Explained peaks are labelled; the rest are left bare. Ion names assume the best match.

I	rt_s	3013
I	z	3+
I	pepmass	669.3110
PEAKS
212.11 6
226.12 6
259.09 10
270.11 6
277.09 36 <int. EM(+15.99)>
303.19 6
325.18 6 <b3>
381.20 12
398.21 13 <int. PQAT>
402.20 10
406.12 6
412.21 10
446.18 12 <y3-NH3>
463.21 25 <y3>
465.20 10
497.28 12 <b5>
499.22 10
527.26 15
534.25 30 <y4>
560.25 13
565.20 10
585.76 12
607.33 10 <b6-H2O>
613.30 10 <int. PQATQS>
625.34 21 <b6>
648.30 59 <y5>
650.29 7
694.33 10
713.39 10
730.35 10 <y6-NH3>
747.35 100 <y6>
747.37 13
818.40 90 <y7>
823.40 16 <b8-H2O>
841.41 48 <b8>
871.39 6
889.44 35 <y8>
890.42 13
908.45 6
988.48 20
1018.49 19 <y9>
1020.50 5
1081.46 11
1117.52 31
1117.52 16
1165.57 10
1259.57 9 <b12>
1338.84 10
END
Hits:
#1 VPQATQSEM(+15.99)EAAVNAC(+57.02)QR, probability 99%
Elemental formula: C79H132N26O31S2 | Theoretical neutral mass: 2004.8993 Da | Precursor error: +5.9 ppm | Explained intensity: 64% | Bonds covered: 11 of 17 | Neutral mass: 2004.911 Da | Stretches of unproven order: V1-Q3, A4-T5, S7-E8, C16-R18

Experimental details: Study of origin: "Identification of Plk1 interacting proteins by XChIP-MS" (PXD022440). Sample species: Xenopus laevis. Enzymatic digestion was performed using trypsin. Run on TripleTOF 4600.